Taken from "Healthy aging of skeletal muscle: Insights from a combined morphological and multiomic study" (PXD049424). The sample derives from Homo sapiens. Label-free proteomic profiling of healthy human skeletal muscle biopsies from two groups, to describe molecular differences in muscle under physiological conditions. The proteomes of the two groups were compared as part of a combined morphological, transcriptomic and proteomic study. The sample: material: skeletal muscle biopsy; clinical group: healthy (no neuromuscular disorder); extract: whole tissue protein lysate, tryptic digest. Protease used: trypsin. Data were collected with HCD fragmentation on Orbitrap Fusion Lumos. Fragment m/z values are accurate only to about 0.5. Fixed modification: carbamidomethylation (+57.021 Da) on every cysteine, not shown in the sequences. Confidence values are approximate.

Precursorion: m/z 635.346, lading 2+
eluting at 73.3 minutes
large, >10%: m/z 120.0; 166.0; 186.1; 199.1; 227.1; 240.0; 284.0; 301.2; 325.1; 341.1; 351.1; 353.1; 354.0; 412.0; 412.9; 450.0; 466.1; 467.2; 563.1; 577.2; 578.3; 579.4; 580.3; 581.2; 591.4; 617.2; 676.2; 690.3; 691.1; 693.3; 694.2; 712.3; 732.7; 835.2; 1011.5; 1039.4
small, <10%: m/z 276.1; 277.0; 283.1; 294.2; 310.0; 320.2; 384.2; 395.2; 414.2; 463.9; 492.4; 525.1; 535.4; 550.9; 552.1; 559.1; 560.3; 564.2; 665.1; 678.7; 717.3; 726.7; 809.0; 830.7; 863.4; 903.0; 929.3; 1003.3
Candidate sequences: {"ILNPAAIPEGQF": "99%"}
PTMs: none | Chemical formula: C59H92N14O17
Annotated peaks:
mz,ion
120.0,imm(F)
166.0,y_1
199.1,a_2
227.1,b_2
276.1,y_2-H2O
277.0,y_2-NH3
294.2,y_2
341.1,b_3
351.1,y_3
492.4,b_5-NH3
560.3,y_5-NH3
577.2,y_5
578.3,y_5 M+1
580.3,b_6
581.2,b_6 M+1
690.3,y_6
693.3,b_7
694.2,b_7 M+1
929.3,y_9